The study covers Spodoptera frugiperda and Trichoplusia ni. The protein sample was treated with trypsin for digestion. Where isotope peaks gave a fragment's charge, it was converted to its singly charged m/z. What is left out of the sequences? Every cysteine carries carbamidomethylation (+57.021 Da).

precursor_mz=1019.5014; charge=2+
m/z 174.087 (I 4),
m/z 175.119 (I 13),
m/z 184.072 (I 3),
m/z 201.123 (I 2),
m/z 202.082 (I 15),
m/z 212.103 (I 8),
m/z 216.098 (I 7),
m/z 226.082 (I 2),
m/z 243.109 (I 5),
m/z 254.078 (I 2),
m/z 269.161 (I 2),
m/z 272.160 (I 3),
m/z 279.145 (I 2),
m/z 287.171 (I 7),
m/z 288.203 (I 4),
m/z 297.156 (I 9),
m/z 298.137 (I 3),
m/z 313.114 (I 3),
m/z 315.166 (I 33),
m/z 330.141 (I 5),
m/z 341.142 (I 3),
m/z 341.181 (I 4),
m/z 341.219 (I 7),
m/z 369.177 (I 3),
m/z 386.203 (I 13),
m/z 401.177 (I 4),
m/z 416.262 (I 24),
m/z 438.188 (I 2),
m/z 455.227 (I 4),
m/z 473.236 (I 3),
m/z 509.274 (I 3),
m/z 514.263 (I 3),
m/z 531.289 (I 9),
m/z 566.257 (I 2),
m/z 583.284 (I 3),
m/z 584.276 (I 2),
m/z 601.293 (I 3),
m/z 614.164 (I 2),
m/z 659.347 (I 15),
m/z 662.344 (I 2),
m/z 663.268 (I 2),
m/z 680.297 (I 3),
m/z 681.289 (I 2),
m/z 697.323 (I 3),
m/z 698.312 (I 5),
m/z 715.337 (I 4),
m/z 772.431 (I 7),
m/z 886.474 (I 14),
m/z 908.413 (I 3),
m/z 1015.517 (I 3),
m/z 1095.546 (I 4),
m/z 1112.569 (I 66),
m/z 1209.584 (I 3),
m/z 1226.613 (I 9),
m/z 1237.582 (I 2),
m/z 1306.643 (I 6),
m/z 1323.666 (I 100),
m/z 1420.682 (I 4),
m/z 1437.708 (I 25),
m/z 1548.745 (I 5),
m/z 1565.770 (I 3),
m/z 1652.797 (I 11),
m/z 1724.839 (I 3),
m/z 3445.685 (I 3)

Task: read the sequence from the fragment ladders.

Given a precursor m/z of 1019.5014 and a charge of 2+, the neutral mass equals 2036.988 Da.

y series | from C-terminus | start H2O + H+ (19.018):
y1 175.119: +156.101 = R
y2 288.203: +113.084 = L/I
y3 416.262: +128.059 = Q
y4 531.289: +115.027 = D
y5 659.347: +128.058 = Q
y6 772.431: +113.084 = L/I
y7 886.474: +114.043 = N
y8 1015.517: +129.043 = E
y9 1112.569: +97.052 = P
y10 1226.613: +114.044 = N
y11 1323.666: +97.053 = P
y12 1437.708: +114.042 = N
y13 1565.770: +128.062 = Q
y14 1652.797: +87.027 = S
Whole peptide (MH+) minus the last y ion: 385.20 = a stretch that the mass alone does not identify

b series from the N-terminal end, starting value H+ (1.007):
b2 202.082: +201.075 = tentatively N + S, order unknown
b3 315.166: +113.084 = L/I
b4 386.203: +71.037 = A
b5 473.236: +87.033 = S
b6 601.293: +128.057 = Q
b7 715.337: +114.044 = N

Putting the steps together: [201.075]LASQNPNPENLQDQLR. This is not a full sequence. I and L are not distinguished.

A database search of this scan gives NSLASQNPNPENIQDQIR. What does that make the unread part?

The gap of 201.075 is NS, calculated 201.075.
Whole peptide: calculated 2036.988 Da, measured 2036.988.

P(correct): 0.99
Fragment matches:
mz,ion
174.087,a2+
175.119,y1+
184.072,b2-H2O+
201.123,SL internal
202.082,b2+
212.103,NP internal
216.098,SQ internal
243.109,QN internal
272.160,SLA internal
287.171,a3+
288.203,y2+
297.156,b3-H2O+
298.137,b3-NH3+
315.166,b3+
330.141,SQN internal
369.177,b4-NH3+
386.203,b4+
401.177,ASQN internal
416.262,y3+
455.227,b5-H2O+
473.236,b5+
514.263,y4-NH3+
531.289,y4+
583.284,b6-H2O+
601.293,b6+
659.347,y5+
697.323,b7-H2O+
698.312,b7-NH3+
715.337,b7+
772.431,y6+
886.474,y7+
1015.517,y8+
1095.546,y9-NH3+
1112.569,y9+
1209.584,y10-NH3+
1226.613,y10+
1306.643,y11-NH3+
1323.666,y11+
1420.682,y12-NH3+
1437.708,y12+
1548.745,y13-NH3+
1565.770,y13+
1652.797,y14+